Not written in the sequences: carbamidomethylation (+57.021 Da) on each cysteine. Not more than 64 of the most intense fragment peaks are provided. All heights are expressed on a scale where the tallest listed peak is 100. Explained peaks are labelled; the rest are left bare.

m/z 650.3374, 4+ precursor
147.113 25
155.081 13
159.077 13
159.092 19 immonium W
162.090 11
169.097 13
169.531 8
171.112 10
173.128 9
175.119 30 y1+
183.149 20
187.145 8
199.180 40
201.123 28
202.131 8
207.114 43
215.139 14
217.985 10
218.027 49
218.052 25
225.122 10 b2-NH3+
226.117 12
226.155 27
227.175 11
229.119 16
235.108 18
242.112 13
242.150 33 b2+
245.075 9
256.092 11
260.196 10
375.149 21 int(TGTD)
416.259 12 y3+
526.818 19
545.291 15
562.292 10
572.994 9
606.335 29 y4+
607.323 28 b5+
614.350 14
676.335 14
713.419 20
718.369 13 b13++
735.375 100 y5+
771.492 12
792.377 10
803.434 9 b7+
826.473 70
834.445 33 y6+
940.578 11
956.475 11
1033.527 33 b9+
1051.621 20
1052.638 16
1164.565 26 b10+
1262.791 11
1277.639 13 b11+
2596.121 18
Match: LQVEHPVTEMITGTDLVEW[Trp->Kynurenin]QLR (fairly high, 90%)
Elemental formula: C114H184N30O37S
Calculated mass: 2597.3159 Da
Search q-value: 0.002
Measured neutral mass: 2597.320 Da
Order taken from the database: L1-Q2, V3-H5, P6-V7, T8-E9, T12-G13, T14-L16, Q20-L21

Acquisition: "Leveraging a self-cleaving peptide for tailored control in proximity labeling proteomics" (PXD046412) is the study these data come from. Organism of origin: Homo sapiens. Experimental condition: material: cells; extract: streptavidin pull-down of biotinylated proteins. The sample was digested using trypsin. The measurements were made on Q Exactive HF. Where isotope peaks gave a fragment's charge, it was converted to its singly charged m/z.